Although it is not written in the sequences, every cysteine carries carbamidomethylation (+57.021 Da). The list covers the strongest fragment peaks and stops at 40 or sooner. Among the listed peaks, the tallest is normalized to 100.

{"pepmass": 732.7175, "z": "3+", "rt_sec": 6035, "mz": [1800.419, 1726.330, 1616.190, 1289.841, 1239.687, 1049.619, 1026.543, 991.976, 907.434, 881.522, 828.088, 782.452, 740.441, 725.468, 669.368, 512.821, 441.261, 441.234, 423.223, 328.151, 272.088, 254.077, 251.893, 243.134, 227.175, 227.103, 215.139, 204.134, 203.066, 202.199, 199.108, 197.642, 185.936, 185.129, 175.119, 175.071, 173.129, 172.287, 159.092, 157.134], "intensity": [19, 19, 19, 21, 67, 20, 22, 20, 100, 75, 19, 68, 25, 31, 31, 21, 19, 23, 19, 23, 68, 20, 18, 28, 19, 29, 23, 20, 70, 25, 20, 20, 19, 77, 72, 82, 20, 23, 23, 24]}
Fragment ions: 204.134 is y2, 669.368 is y6, 782.452 is y7, 881.522 is y8, 441.261 is y8^2+, 1239.687 is y11, 203.066 is b2, 272.088 is b3-H2O, 175.071 is a2, 328.151 is PET internal, 441.234 is PETL internal
Potential peptides:
1) DSSNPETLINMIVLSQHLGK	very likely
PTMs: none
Chemical formula: C94H158N26O32S
Precursor error: +2.3 ppm
Share of listed intensity explained: 40%
Bond coverage: 6 of 19
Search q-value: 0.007
Observed mass: 2195.131 Da
Order not fixed by the main ion series: D1-S2, S3-I9, N10-I12, S15-L18, G19-K20

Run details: Proteolysis was carried out with trypsin. Acquisition instrument: Q Exactive.